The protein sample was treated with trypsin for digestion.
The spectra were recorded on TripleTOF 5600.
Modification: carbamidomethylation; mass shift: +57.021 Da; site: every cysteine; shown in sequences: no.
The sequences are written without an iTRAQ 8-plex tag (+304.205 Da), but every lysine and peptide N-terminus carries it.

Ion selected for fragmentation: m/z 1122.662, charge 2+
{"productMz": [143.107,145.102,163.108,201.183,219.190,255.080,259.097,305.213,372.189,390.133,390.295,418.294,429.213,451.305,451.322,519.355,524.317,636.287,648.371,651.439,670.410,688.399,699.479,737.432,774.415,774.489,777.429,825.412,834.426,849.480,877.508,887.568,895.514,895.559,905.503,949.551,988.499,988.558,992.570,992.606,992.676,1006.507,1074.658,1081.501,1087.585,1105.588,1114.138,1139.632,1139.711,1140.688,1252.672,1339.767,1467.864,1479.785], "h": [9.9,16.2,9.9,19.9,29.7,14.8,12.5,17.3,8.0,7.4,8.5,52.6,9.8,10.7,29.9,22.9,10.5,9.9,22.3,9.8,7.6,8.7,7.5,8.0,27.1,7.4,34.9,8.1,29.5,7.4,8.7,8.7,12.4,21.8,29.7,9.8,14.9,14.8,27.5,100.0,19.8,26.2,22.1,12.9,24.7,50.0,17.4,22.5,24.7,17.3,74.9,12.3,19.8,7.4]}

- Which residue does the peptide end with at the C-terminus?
  The residue is lysine (K).

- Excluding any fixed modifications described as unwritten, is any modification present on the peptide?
  Negative.

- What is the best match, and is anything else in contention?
  * ITEEGATVFPPFSLK, confident

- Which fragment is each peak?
  y1 +K 451.322; y3 +SL 651.439; y5 +PF 895.559; y6 +P 992.606; y9 +TVF 1339.767; y9++ 670.410; y11 +GA 1467.864; b1 +I 418.294; b2 +T 519.355; b4 +EE 777.429; b6 +GA 905.503; b8 +TV 1105.588; b9 +F 1252.672; b8-H2O 1087.585; a1 390.295; parent-NH3++ 1114.138; int(PPFS) 429.213; intact tag 305.213

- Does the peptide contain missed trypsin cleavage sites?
  None were missed.

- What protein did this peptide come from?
  Proteasome subunit beta (Ahy_A06g027479, A0A445CNU0), residues 200 to 214.

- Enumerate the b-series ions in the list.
  b1, b2, b4, b6, b8 and b9.

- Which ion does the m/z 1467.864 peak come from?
  m/z 1467.864 is y11: the last 11 residues (GATVFPPFSLK), charge 1+.